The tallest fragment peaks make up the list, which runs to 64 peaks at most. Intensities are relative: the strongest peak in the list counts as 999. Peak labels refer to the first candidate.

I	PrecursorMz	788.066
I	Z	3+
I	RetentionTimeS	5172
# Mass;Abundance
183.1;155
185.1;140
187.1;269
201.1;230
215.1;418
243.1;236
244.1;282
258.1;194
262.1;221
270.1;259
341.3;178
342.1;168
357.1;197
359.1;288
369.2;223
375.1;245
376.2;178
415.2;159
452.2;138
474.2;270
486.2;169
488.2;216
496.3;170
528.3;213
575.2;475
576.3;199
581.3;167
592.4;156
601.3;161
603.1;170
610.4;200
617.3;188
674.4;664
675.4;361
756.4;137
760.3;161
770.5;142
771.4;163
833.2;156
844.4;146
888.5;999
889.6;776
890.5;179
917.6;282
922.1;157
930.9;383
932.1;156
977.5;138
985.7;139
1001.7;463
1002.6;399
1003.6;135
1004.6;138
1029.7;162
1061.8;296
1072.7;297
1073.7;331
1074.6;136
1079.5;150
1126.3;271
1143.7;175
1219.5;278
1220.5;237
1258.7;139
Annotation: 262.1 y2, 375.1 y3, 474.2 y4, 575.2 y5, 674.4 y6, 888.5 y8, 1001.7 y9, 1072.7 y10, 1143.7 y11, 1258.7 y12, 201.1 b2, 488.2 b5, 617.3 b6, 1219.5 b11, 610.4 b11^2, 244.1 y2-H2O, 770.5 y7-NH3, 183.1 b2-H2O, 270.1 b3-H2O, 369.2 b4-H2O, 601.3 b11-H2O^2, 985.7 b19-H2O^2, 576.3 y5 M+1, 675.4 y6 M+1, 1220.5 b11 M+1
Proposed sequence: LSSVTEDEDQDAALTIVTVLDK
Certainty: 99%
PTMs: none
Molecular formula: C100H168N24O41
Cleavages seen: 13 of 21
Source protein: Caveolae-associated protein 4 (CAVIN4, Q5BKX8)
Protein positions: 18-39
Species: Homo sapiens
Measured neutral mass: 2361.176 Da
Residues whose order the peaks leave open: L1-S2, S3-T5, D7-Q10, T15-I16, D21-K22

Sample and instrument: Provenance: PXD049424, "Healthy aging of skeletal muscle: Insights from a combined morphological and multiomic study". In terms of species, the sample is from Homo sapiens. Protein cleavage by trypsin. Precursors were fragmented using HCD; instrument: Orbitrap Fusion Lumos. The fragment scans are low resolution (about ±0.5 m/z).